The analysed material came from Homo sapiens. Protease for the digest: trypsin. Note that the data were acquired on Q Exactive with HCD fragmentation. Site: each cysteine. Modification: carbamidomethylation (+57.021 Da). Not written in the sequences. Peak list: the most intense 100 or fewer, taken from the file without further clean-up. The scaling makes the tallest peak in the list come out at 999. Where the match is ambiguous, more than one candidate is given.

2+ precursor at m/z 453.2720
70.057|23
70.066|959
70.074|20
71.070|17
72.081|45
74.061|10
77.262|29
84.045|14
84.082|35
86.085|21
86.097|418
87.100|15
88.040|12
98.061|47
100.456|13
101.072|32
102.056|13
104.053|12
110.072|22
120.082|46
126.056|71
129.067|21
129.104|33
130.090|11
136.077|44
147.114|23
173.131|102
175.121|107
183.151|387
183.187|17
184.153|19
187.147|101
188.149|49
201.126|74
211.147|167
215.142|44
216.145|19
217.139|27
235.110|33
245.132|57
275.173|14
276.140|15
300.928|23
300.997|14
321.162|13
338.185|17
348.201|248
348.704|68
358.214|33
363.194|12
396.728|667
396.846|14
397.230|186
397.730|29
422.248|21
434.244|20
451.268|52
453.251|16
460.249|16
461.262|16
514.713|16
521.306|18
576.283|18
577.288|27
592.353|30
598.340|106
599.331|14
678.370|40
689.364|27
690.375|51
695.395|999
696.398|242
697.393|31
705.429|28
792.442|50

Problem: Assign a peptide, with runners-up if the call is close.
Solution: LPPFIYR
Est. probability: 0.99

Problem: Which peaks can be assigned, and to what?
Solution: 695.40 [y5+] | 70.07 [immonium P] | 396.73 [y6++] | 86.10 [immonium L/I] | 183.15 [a2+] | 348.20 [y5++] | 696.40 [y5+ iso1] | 397.23 [y6++ iso1] | 211.15 [b2+] | 175.12 [y1+] | 598.34 [y4+] | 348.70 [y5++ iso1] | 245.13 [int. PF] | 451.27 [y3+] | 792.44 [y6+] | 120.08 [immonium F] | 136.08 [immonium Y] | 678.37 [y5-NH3+] | 358.21 [int. PFI] | 397.73 [y6++ iso2] | 434.24 [y3-NH3+] | 184.15 [a2+ iso1] | 71.07 [immonium P iso1] | 338.19 [y2+] | 87.10 [immonium L/I iso1] | 321.16 [y2-NH3+]